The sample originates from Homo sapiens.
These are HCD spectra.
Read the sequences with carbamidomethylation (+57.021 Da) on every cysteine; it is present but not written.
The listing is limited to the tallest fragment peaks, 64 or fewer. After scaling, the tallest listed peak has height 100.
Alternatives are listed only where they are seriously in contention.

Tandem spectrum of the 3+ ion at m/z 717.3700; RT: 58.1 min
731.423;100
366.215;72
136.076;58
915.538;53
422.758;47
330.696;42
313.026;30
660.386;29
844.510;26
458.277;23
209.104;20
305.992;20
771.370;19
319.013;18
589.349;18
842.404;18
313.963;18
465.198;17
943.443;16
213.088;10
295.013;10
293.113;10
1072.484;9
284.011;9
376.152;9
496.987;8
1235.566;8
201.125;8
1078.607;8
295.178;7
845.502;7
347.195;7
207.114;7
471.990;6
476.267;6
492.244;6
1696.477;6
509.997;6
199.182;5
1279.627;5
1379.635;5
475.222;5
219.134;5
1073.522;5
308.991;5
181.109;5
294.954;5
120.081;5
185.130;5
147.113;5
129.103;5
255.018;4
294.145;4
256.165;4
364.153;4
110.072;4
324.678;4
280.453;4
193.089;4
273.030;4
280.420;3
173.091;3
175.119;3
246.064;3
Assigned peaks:
| m/z | ion |
|---|---|
| 347.195 | y3 +Q[+0.9840]KA |
| 771.370 | y6 +NFY |
| 842.404 | y7 +A |
| 1235.566 | y10 +YET |
| 209.104 | b2 +HA |
| 476.267 | b5 +PGL |
| 589.349 | b6 +I |
| 295.178 | b6^2+ |
| 660.386 | b7 +A |
| 330.696 | b7^2+ |
| 731.423 | b8 +A |
| 366.215 | b8^2+ |
| 844.510 | b9 +L |
| 422.758 | b9^2+ |
| 915.538 | b10 +A |
| 458.277 | b10^2+ |
| 1078.607 | b11 +Y |
| 201.125 | y2-NH3 |
| 492.244 | y4-H2O |
| 181.109 | a2 |
| 173.091 | internal TA |
| 185.130 | internal IA |
| 256.165 | internal IAA |
| 293.113 | internal YE |
| 364.153 | internal AYE |
| 465.198 | internal AYET |
| 110.072 | imm. H |
| 120.081 | imm. F |
| 136.076 | imm. Y |
Putative IDs: {"HAPGLIAALAYETANFYQ[+0.9840]KA": "85%", "HAPGLIAALAYETAN[+0.9840]FYQKA": "10%"}
Modifications: deamidation on Q18
Formula: C100H148N24O29
Calculated monoisotopic mass: 2149.0844 Da
Mass error: +1.7 ppm
Protein match: BRO1 domain-containing protein BROX (BROX, Q5VW32)
Taxon: Homo sapiens
Residues the ladder does not order: H1-A2, P3-L5, E12-T13, N15-Y17, Q18-A20